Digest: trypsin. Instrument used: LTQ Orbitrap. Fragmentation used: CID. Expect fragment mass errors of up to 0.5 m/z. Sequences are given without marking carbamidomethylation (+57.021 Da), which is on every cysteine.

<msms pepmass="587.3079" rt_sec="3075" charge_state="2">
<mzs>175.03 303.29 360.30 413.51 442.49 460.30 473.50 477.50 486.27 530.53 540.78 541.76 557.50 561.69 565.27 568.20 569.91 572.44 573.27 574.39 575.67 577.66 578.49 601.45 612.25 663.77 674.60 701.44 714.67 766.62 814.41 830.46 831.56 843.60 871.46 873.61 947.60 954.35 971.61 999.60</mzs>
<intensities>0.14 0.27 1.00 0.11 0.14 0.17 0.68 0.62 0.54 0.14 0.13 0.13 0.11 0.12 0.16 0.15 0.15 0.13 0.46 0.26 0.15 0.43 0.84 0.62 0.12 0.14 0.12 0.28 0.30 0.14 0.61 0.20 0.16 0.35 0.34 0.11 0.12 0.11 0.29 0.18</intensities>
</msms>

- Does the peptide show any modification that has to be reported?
  No, none to report.

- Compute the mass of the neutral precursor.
  Subtract 1.00728 from the m/z and multiply the result by 2: 1172.601 Da.

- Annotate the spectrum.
  303.29 -> y2+ or a3+ | 360.30 -> y3+ | 413.51 -> y7-H2O++ | 460.30 -> b4+ | 473.50 -> y4+ | 486.27 -> y8++ | 573.27 -> b5+ | 578.49 -> p-H2O++ | 601.45 -> y5+ | 701.44 -> b6+ | 714.67 -> y6+ | 814.41 -> b7+ | 843.60 -> y7+ | 871.46 -> b8+ | 971.61 -> y8+ | 999.60 -> b9+

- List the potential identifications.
    AMQELQLGQR [near certain]

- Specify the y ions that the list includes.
  y3, y4, y5, y6, y7 and y8.

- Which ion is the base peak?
  m/z 360.30 represents y3+, namely the last 3 residues (GQR), charge 1+.

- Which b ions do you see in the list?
  b4, b5, b6, b7, b8 and b9.

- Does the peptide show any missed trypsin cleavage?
  None were missed.